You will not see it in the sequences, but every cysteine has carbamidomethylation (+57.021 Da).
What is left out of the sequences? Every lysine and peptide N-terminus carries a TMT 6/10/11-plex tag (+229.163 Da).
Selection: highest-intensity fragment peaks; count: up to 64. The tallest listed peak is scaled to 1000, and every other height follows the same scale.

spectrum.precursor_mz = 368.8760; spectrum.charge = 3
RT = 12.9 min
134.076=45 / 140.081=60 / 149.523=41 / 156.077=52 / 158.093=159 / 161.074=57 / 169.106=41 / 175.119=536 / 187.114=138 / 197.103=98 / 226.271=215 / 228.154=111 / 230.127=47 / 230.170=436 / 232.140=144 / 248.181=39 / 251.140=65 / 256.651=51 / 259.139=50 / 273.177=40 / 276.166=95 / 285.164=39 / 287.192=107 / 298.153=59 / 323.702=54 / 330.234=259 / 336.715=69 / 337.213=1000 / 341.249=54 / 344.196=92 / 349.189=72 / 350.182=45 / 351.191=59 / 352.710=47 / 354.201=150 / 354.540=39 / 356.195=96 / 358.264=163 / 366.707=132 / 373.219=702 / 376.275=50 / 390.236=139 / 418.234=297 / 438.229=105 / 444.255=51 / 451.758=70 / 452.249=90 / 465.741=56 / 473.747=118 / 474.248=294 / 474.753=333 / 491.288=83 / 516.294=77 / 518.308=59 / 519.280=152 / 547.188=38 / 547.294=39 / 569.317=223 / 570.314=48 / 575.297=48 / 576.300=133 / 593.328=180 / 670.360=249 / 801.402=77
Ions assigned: 175.119 [y1 +R], 276.166 [y2 +T], 373.219 [y3 +P], 187.114 [y3^2+], 344.196 [y6^2+ +TGR], 287.192 [b1 +G], 418.234 [b2 +M], 519.280 [b3 +T], 576.300 [b4 +G], 366.707 [b5^2+ +R], 158.093 [y1-NH3], 259.139 [y2-NH3], 356.195 [y3-NH3], 256.651 [y4-NH3^2+], 569.317 [y5-NH3], 285.164 [y5-NH3^2+], 670.360 [y6-NH3], 801.402 [y7-NH3], 390.236 [a2], 491.288 [a3], 230.170 [tag ion]
Peptide matches: {"GMTGRPTR": "99%"}
Monoisotopic mass: 1103.6073 Da
Share of listed intensity explained: 45%
Bonds covered: 7 of 7
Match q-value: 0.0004
Protein: Cytosol aminopeptidase (LAP3, P28838)
Residues: 498-505
Organism: Homo sapiens
Measured neutral mass: 1103.606 Da
Stretches of unproven order: none

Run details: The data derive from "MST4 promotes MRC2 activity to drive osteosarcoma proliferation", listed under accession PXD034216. In terms of species, the sample is from Homo sapiens. Experimental condition: strain: SaOS-2; material: osteosarcoma cells; tmt mix: MST4 overexpression and empty vector control, three replicates each. The protease used was trypsin. Which instrument and fragmentation? Orbitrap Fusion and HCD.